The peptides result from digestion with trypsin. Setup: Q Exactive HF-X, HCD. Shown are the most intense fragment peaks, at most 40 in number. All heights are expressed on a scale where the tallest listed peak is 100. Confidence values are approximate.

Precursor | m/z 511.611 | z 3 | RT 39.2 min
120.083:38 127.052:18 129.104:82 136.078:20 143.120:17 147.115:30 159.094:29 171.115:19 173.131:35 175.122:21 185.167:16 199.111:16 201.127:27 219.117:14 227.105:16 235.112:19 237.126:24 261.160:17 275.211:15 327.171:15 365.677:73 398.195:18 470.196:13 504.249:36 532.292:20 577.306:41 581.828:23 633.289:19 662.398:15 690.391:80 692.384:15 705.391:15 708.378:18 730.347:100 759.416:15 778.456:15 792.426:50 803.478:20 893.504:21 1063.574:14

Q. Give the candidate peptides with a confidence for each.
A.
  KYADVIIPEGGENK [99%]

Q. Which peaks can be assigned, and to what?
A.
y_1-H2O	129.104
immonium Y	136.078
y_1	147.115
y_2	261.160
y_7^2+	365.677
internal-PEGGE	470.196
y_5	504.249
b_5	577.306
y_6	633.289
a_6	662.398
b_6	690.391
y_7	730.347
b_7	803.478

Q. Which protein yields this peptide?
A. Uridine kinase (udk, A0A1D2KAC8, Brochothrix thermosphacta), residues 178 to 191.

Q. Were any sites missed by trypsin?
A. No cut occurred after K1, so the count is 1.